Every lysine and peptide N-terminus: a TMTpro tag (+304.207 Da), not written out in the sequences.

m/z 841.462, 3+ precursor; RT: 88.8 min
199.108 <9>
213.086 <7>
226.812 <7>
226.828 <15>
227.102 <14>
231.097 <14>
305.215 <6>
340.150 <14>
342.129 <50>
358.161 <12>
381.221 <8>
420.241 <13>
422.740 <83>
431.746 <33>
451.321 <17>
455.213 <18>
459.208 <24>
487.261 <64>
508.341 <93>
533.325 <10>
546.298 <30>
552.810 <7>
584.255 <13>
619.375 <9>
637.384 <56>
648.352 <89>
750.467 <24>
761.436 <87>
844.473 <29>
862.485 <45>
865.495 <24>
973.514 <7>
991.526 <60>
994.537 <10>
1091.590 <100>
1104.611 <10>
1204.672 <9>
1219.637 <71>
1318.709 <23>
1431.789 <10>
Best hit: DLDITELDVLPEDLEGK - 0.99
Formula: C99[13C]14H186N20[15N]4O39; Calculated monoisotopic mass: 2521.3660 Da; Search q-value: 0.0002; Precursor neutral mass: 2521.364 Da; Order taken from the database: none
Fragment ions: int PE-CO (199.108); int TE-H2O (213.086); int PE (227.102); int TE (231.097); cleaved tag (305.215); int ELD-H2O (340.150); int PED (342.129); int ELD (358.161); b1 (420.241); y1 (451.321); int LPED (455.213); int DITE (459.208); y2 (508.341); b2 (533.325); y7++ (546.298); int PEDLE (584.255); y3-H2O (619.375); y3 (637.384); b3 (648.352); y4 (750.467); b4 (761.436); b5-H2O (844.473); b5 (862.485); y5 (865.495); b6-H2O (973.514); b6 (991.526); y6 (994.537); y7 (1091.590); b7 (1104.611); y8 (1204.672); b8 (1219.637); b9 (1318.709); b10 (1431.789)

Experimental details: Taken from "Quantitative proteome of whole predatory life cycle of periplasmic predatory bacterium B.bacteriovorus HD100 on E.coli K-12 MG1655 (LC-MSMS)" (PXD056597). Source species: Bdellovibrio bacteriovorus HD100. Sample conditions: strain: HD100 and K-12 MG1655; material: cell pellet; genotype: wild type; medium: Ca/HEPES buffer. Protein cleavage by trypsin. MS instrument: Orbitrap Fusion Lumos.